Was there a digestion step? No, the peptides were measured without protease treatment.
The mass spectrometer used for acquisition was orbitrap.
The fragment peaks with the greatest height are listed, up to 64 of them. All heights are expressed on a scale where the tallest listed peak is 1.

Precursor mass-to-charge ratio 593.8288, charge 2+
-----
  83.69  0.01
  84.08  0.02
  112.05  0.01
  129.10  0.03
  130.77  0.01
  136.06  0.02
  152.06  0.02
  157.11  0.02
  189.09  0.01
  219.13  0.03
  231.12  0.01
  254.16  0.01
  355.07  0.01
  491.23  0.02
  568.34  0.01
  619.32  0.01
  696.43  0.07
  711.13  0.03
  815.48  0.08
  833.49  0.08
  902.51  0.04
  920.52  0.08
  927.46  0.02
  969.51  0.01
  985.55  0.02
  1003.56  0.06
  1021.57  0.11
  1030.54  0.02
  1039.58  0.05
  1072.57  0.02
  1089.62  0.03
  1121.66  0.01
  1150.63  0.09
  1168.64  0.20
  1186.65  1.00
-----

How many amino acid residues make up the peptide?
Its length is 9 residues.

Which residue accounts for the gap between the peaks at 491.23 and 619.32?
Subtraction gives 128.09, which matches the residue mass of lysine (K) (128.09).

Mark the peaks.
491.23	y4
619.32	y5 +K
1030.54	y8 +PWK
254.16	b2 +RP
568.34	b4 +WK
696.43	b5 +K
833.49	b6 +H
920.52	b7 +S
1021.57	b8 +T
815.48	b6-H2O
902.51	b7-H2O
1003.56	b8-H2O
1186.65	p
84.08	immonium K-NH3

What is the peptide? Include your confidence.
- RPWKKHSTF - confident, 99%

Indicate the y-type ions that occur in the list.
y4, y5 and y8.

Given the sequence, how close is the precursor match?
The calculated m/z comes out at 593.8276, for an error of +2.0 ppm.

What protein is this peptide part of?
Necdin (NDN, Q99608), residues 220 to 228.

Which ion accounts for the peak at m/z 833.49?
mz=833.49; ion=b6; description=the first 6 residues (RPWKKH), charge 1+